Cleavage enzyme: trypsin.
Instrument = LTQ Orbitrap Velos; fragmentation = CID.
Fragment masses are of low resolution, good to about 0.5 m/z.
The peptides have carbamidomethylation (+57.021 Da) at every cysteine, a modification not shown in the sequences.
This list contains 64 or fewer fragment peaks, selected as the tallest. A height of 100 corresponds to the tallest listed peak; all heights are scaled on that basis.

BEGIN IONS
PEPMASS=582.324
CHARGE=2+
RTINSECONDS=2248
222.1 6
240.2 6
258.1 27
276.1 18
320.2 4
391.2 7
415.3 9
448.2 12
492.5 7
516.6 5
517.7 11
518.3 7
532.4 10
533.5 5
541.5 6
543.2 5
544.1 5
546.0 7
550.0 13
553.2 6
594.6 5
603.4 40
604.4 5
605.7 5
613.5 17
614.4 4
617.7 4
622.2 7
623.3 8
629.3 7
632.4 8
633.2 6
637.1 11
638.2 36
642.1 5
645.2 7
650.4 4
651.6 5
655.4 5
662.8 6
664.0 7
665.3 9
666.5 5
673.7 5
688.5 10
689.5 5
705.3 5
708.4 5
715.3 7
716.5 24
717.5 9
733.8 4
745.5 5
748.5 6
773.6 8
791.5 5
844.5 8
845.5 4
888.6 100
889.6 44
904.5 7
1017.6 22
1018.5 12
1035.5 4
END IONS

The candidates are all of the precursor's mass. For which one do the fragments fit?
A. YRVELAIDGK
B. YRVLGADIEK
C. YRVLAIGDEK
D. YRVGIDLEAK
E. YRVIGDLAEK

Option C.

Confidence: 99%
Assignments: {"258.1": "y2-H2O", "276.1": "y2", "320.2": "b2", "448.2": "y4", "532.4": "b4", "603.4": "b5", "604.4": "b5 M+1", "632.4": "y6", "688.5": "a6", "716.5": "b6", "717.5": "b6 M+1", "773.6": "b7", "844.5": "y8", "845.5": "y8 M+1", "888.6": "b8", "889.6": "b8 M+1", "1017.6": "b9", "1018.5": "b9 M+1"}